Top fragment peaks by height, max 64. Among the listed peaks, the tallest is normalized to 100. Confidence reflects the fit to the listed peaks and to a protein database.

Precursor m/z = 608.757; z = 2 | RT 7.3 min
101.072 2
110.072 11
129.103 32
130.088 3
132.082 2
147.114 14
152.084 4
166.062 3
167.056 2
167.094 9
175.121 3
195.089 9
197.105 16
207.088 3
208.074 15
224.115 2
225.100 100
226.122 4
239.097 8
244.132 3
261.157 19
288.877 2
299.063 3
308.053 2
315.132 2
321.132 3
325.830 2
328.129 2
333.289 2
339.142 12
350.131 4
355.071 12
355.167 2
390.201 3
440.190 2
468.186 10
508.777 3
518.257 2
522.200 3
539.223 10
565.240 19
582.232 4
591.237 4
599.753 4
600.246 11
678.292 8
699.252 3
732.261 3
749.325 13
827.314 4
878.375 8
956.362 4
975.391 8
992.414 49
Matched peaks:
- y1 +K, 147.114
- y2 +N, 261.157
- y3 +E, 390.201
- y4 +Q, 518.257
- y5 +C[Carbamidomethyl], 678.292
- y6 +A, 749.325
- y7 +E, 878.375
- y8 +N, 992.414
- y9²⁺ +H, 565.240
- b2 +SH, 225.100
- b3 +N, 339.142
- b4 +E, 468.186
- b5 +A, 539.223
- b6 +C[Carbamidomethyl], 699.252
- b6²⁺, 350.131
- b7 +Q, 827.314
- b8 +E, 956.362
- y1-H2O, 129.103
- y1-NH3, 130.088
- y2-NH3, 244.132
- y8-NH3, 975.391
- b2-H2O, 207.088
- b3-H2O, 321.132
- b5-NH3, 522.200
- a2, 197.105
- a4, 440.190
- parent-H2O²⁺, 599.753
- parent-NH3²⁺, 600.246
- int(NEA), 315.132
- immonium Q, 101.072
- immonium H, 110.072
Hits:
  SHNEAC[Carbamidomethyl]QENK (high)
Monoisotopic mass: 1215.4938 Da | Bonds covered: 9 of 9 | Observed mass: 1215.499 Da | Residues whose order the peaks leave open: none

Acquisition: Sample species: Homo sapiens. The sample: material: cell line; strain: IOSE397. Peptides were generated by digestion with trypsin. Fragmentation mode: HCD.